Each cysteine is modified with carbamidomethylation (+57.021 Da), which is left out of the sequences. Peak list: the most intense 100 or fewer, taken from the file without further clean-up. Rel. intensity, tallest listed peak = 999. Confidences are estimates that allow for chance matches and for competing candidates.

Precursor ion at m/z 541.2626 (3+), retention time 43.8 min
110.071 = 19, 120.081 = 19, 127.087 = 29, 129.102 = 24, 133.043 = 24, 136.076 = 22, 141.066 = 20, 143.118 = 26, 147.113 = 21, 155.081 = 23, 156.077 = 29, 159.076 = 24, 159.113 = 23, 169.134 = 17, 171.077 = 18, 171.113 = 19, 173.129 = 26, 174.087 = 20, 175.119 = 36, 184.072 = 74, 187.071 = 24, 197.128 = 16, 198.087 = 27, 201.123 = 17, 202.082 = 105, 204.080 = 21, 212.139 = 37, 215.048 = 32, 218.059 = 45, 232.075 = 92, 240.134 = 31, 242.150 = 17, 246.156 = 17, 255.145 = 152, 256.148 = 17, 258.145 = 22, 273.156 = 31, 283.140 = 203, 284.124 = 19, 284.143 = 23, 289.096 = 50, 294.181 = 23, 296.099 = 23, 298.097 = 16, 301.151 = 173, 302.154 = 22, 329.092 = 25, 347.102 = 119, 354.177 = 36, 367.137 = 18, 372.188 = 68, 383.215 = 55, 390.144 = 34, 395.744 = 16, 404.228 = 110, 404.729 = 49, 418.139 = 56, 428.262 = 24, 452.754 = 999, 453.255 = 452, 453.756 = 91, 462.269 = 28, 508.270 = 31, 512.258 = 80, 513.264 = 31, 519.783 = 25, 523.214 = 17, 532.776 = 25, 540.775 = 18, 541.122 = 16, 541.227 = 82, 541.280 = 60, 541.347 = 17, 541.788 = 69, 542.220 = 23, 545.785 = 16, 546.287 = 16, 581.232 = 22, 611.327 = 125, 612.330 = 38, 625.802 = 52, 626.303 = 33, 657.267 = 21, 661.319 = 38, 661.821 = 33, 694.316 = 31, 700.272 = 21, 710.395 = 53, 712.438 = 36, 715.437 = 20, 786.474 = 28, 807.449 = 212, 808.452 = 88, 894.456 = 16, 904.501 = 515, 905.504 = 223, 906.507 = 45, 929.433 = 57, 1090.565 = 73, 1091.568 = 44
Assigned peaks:
452.754: y8²⁺
904.501: y8
453.255: y8²⁺ M+1
905.504: y8 M+1
807.449: y7
283.140: b3-H2O
301.151: b3
611.327: y5
347.102: int CGE
404.228: y7²⁺
202.082: b2
232.075: int AC
453.756: y8²⁺ M+2
808.452: y7 M+1
512.258: y4
184.072: b2-H2O
1090.565: y10
372.188: b4
418.139: int ACGE
383.215: y3
710.395: y6
625.802: y11²⁺
289.096: int ACG
404.729: y7²⁺ M+1
906.507: y8 M+2
218.059: int CG
1091.568: y10 M+1
661.319: y12²⁺
612.330: y5 M+1
175.119: y1
354.177: b4-H2O
626.303: y11²⁺ M+1
661.821: y12²⁺ M+1
273.156: a3
513.264: y4 M+1
508.270: y9-H2O²⁺
173.129: int TV-CO
143.118: int VA-CO
329.092: int CGE-H2O
187.071: int GE
133.043: immonium C(cam)
159.076: int GE-CO
284.143: b3-H2O M+1
294.181: int PPV
302.154: b3 M+1
204.080: int AC-CO
700.272: b7-H2O
174.087: a2
110.071: immonium H
171.113: int VA
284.124: int GEP
246.156: y2
201.123: int TV
169.134: int PV-CO
545.785: y10²⁺
546.287: y10²⁺ M+1
197.128: int PV
Candidate sequences:
  (carb)-GTVACGEPPVVEHAR (confidence 85%)
  something else (confidence 15%)
Modified residues: carbamylation on the N-terminus; Chemical formula: C67H108N22O23S; Monoisotopic mass: 1620.7678 Da; Explained intensity: 79%; Bonds covered: 12 of 14; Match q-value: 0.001; Source protein: Aggrecan core protein (ACAN, P16112); Residues: 2443-2457; Protein's organism: Homo sapiens; Observed mass: 1620.766 Da

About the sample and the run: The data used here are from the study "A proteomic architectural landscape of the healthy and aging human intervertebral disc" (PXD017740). The sample originates from Homo sapiens. Sample conditions: material: intervertebral disc; extract: 4M guanidine hydrochloride extract, tryptic peptides; fraction: high pH reversed-phase fraction 2. Protease: trypsin. Precursors were fragmented using HCD; instrument: Orbitrap Fusion Lumos.